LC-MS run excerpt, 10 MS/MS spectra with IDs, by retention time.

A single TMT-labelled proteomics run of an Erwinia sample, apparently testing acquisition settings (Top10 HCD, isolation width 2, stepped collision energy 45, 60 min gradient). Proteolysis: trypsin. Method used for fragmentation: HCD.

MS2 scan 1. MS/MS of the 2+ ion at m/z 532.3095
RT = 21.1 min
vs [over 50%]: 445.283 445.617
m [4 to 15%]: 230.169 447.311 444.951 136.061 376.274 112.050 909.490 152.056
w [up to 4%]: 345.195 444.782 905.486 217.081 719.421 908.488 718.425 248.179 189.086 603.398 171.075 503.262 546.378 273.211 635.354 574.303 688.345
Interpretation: (tmt)-DAGTGGK(tmt)
Chance of being right: 0.90
Matched peaks: 230.17: tag ion, 345.20: b1, 376.27: y1, 574.30: b4, 688.35: b6, 719.42: y6

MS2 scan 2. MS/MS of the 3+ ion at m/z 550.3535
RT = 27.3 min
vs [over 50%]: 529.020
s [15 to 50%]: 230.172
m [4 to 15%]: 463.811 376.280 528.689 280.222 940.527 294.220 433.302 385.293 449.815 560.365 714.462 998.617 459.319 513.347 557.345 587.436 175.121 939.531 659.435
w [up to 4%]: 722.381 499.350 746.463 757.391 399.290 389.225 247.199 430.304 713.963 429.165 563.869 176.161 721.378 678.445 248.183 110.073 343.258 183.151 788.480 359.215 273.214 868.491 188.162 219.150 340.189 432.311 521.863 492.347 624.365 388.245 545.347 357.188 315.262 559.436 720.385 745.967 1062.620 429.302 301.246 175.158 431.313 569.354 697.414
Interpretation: (tmt)-K(tmt)PIEVTM(ox)K(tmt)
Chance of being right: 0.90
Matched peaks: 230.17: tag ion, 294.22: b1(2+), 376.28: y1, 399.29: b3(2+), 459.32: y2-CH4SO, 463.81: b4(2+), 513.35: b5(2+), 529.02: precursor-CH4SO(3+), 559.44: a1, 560.37: y3-CH4SO, 563.87: b6(2+), 587.44: b1, 624.37: y3, 659.44: y4-CH4SO, 788.48: y5-CH4SO, 998.62: y7-CH4SO, 1062.62: y7

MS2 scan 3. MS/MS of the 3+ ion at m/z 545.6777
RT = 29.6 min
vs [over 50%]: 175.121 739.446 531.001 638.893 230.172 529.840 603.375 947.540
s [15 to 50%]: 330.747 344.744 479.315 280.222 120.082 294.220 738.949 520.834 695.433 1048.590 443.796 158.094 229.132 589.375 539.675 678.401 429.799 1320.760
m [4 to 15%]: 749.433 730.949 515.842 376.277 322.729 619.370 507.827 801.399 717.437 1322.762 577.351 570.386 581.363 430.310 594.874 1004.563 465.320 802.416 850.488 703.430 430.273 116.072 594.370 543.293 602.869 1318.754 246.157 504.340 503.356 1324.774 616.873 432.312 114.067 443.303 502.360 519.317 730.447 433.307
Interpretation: (tmt)-K(tmt)TPTATFAIAR
Chance of being right: 0.99
Matched peaks: 120.08: F immonium, 158.09: y1-NH3, 175.12: y1, 229.13: y2-NH3, 230.17: tag ion, 246.16: y2, 294.22: b1(2+), 344.74: b2(2+), 443.80: b4(2+), 479.32: b5(2+), 520.83: b6-H2O(2+), 529.84: b6(2+), 539.68: precursor-H2O(3+), 577.35: y5, 594.37: b7-H2O(2+), 594.87: b7-H2O(2+) isotope, 603.38: b7(2+), 638.89: b8(2+), 678.40: y6, 695.43: b9(2+), 730.95: b10(2+), 749.43: y7, 850.49: y8, 947.54: y9, 1048.59: y10

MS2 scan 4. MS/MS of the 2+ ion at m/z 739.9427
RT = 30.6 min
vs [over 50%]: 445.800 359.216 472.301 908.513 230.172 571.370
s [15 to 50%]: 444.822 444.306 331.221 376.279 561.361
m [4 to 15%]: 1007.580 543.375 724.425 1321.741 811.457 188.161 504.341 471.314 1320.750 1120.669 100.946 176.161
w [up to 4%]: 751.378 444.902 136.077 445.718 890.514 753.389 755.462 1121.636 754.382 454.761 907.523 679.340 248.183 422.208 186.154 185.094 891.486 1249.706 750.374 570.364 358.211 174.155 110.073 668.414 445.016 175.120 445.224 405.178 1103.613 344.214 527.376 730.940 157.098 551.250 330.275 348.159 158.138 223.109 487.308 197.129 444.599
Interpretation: (tmt)-EIVPSYGQK(tmt)
Chance of being right: 0.99
Matched peaks: 136.08: Y immonium, 157.10: int PS-CO, 185.09: int PS, 197.13: int VP, 230.17: tag ion, 331.22: a1, 348.16: int PSY, 359.22: b1, 376.28: y1, 405.18: int PSYG, 444.31: a2, 454.76: y6(2+), 472.30: b2, 487.31: y2-NH3, 504.34: y2, 543.38: a3, 561.36: y3, 571.37: b3, 724.43: y4, 730.94: precursor-H2O(2+), 755.46: b5, 811.46: y5, 891.49: y6-NH3, 908.51: y6, 1007.58: y7, 1103.61: b8, 1120.67: y8

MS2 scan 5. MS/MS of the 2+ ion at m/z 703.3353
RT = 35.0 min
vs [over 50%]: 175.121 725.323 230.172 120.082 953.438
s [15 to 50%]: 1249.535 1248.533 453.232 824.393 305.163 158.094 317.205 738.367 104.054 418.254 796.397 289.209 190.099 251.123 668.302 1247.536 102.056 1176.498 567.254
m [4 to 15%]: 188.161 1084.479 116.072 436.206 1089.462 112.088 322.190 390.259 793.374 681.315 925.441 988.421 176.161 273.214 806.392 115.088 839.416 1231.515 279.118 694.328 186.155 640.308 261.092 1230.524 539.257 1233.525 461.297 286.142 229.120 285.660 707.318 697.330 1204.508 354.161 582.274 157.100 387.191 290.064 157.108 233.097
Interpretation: [+229.1629]-STC[+45.9877]TGVEMFR
Chance of being right: 0.90
Matched peaks: 102.06: E immonium, 104.05: M immonium, 112.09: R-NH3 immonium, 120.08: F immonium, 157.10: int GV, 157.11: y1-H2O, 158.09: y1-NH3, 175.12: y1, 229.12: int VE, 230.17: tag ion, 233.10: int EM-CO, 251.12: int MF-CO, 261.09: int EM, 279.12: int MF, 286.14: int GVE, 289.21: a1, 305.16: y2-NH3, 317.21: b1, 322.19: y2, 387.19: int TGVE, 390.26: a2, 418.25: b2, 436.21: y3-NH3, 453.23: y3, 539.26: a3, 567.25: b3, 582.27: y4, 640.31: a4, 668.30: b4, 694.33: precursor-H2O(2+), 697.33: a5, 707.32: b5-H2O, 725.32: b5, 738.37: y6, 796.40: a6, 824.39: b6, 839.42: y7, 925.44: a7, 953.44: b7, 988.42: y8, 1084.48: b8, 1089.46: y9

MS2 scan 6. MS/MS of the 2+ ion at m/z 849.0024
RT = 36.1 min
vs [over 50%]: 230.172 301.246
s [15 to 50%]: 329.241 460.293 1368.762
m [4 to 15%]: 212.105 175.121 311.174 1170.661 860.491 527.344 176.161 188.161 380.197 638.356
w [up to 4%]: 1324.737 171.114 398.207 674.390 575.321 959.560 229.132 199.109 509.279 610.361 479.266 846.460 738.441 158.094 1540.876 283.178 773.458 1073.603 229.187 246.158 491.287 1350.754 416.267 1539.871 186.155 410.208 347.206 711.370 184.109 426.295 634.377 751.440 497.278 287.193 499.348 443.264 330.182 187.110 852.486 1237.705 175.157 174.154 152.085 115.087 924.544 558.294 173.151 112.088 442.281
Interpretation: (tmt)-VPTPNVSVVDLTAR
Chance of being right: 0.99
Matched peaks: 112.09: R-NH3 immonium, 158.09: y1-NH3, 171.11: int PT-CO, 175.12: y1, 184.11: int PN-CO, 187.11: int VS, 199.11: int PT, 212.11: int PN, 229.13: y2-NH3, 230.17: tag ion, 246.16: y2, 301.25: a1, 311.17: int PNV, 329.24: b1, 330.18: y3-NH3, 347.21: y3, 398.21: int PNVS, 410.21: int PTPN, 426.30: b2, 442.28: y4-H2O, 443.26: y4-NH3, 460.29: y4, 497.28: int PNVSV, 499.35: a3, 509.28: int PTPNV, 527.34: b3, 558.29: y5-NH3, 575.32: y5, 674.39: y6, 738.44: b5, 773.46: y7, 860.49: y8, 924.54: b7, 959.56: y9, 1073.60: y10, 1170.66: y11, 1237.71: b10, 1350.75: y13-H2O, 1368.76: y13

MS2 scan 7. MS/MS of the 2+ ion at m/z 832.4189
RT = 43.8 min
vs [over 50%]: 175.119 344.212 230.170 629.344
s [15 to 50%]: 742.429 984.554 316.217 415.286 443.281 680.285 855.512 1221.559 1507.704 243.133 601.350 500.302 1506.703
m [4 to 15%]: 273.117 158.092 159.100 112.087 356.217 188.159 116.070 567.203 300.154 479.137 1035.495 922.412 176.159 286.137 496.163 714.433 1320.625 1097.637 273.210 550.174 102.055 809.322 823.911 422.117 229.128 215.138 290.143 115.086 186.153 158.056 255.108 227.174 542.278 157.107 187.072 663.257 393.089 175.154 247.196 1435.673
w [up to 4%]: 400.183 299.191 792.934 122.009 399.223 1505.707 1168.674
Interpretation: [+229.1629]-NVGEILELAGC[+45.9877]DR
Chance of being right: 0.90
Matched peaks: 102.06: E immonium, 112.09: R-NH3 immonium, 157.11: y1-H2O, 158.09: y1-NH3, 175.12: y1, 187.07: int GE, 215.14: int EI-CO, 227.17: int IL, 230.17: tag ion, 243.13: int EI, 273.12: y2-NH3, 286.14: int VGE, 290.14: y2, 300.15: int GEI, 316.22: a1, 344.21: b1, 356.22: int EIL, 393.09: int AGC[+45.9877]D, 399.22: int VGEI, 415.29: a2, 422.12: y3-NH3, 443.28: b2, 479.14: y4-NH3, 496.16: y4, 500.30: b3, 550.17: y5-NH3, 567.20: y5, 601.35: a4, 629.34: b4, 663.26: y6-NH3, 680.29: y6, 714.43: a5, 742.43: b5, 809.32: y7, 823.91: precursor-NH3(2+), 855.51: b6, 922.41: y8, 984.55: b7, 1035.50: y9, 1097.64: b8, 1168.67: b9, 1221.56: y11, 1320.63: y12

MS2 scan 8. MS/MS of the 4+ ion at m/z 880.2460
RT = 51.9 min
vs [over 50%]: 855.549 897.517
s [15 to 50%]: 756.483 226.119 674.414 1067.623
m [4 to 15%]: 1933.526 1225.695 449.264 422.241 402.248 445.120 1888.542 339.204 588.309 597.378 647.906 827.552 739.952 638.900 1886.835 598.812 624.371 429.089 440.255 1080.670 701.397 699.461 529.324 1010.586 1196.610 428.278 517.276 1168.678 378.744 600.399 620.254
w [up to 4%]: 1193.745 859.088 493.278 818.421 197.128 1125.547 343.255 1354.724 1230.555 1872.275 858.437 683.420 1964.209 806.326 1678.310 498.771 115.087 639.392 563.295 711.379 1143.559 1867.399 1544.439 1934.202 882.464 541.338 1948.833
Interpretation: (tmt)-IVTGVGVPQITAISDAVEALEGTGIPVIADGGIR
Chance of being right: 0.90
Matched peaks: 197.13: int VP, 226.12: int PQ, 339.20: int PQI, 343.26: b1, 402.25: y4, 440.26: y9-H2O(2+), 449.26: y9(2+), 517.28: y5, 588.31: y6, 600.40: b4, 624.37: int PQITAI, 699.46: b5, 701.40: y7, 756.48: b6, 827.55: a7, 855.55: b7, 897.52: y9, 1010.59: y10, 1067.62: y11, 1080.67: b9, 1168.68: y12, 1193.75: b10, 1225.70: y13, 1354.72: y14

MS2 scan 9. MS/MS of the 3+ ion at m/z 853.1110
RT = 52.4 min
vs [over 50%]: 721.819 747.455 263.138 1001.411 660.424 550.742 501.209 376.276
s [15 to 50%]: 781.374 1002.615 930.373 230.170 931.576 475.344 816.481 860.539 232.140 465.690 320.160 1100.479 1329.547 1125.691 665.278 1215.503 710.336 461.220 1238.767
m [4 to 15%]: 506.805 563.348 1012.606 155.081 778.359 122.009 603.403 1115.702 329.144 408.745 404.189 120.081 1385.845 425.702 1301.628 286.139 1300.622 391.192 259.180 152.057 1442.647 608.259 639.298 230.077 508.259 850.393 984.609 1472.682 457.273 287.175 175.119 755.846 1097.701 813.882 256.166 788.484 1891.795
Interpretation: [+229.1629]-YDMAAC[+45.9877]AVDNLIAALSGQVK[+229.1629]
Chance of being right: 0.90
Matched peaks: 230.08: int DN, 230.17: tag ion, 256.17: int IAA, 286.14: int AVD, 329.14: int VDN, 376.28: y1, 475.34: y2, 508.26: b2, 603.40: y3, 639.30: b3, 660.42: y4, 710.34: b4, 747.46: y5, 781.37: b5, 860.54: y6, 930.37: b6, 931.58: y7, 984.61: y8-H2O, 1001.41: b7, 1002.62: y8, 1100.48: b8, 1115.70: y9, 1215.50: b9, 1329.55: b10

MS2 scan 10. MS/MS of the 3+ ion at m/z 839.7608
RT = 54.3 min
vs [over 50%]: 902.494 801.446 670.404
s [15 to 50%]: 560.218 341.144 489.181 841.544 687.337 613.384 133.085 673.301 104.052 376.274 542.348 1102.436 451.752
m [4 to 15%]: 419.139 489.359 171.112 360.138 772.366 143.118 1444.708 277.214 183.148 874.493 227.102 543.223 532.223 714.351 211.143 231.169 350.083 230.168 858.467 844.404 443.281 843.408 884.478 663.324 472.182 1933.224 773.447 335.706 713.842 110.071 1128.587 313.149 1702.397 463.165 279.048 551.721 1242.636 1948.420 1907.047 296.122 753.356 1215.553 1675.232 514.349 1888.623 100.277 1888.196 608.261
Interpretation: [+229.1629]-VNVAGMTPENMAPLC[+45.9877]EAIVAVL
Chance of being right: 0.90
Matched peaks: 104.05: M immonium, 230.17: tag ion, 231.17: y2, 341.14: int PEN, 350.08: int C[+45.9877]EA, 360.14: int PLC[+45.9877], 443.28: b2, 463.17: int LC[+45.9877]EA, 472.18: int PENM, 489.18: int PLC[+45.9877]E, 514.35: a3, 542.35: b3, 543.22: int PENMA, 560.22: int PLC[+45.9877]EA, 613.38: b4, 670.40: b5, 673.30: int PLC[+45.9877]EAI, 773.45: a6, 801.45: b6, 874.49: a7, 884.48: b7-H2O, 902.49: b7, 1128.59: b9, 1242.64: b10, 1444.71: b12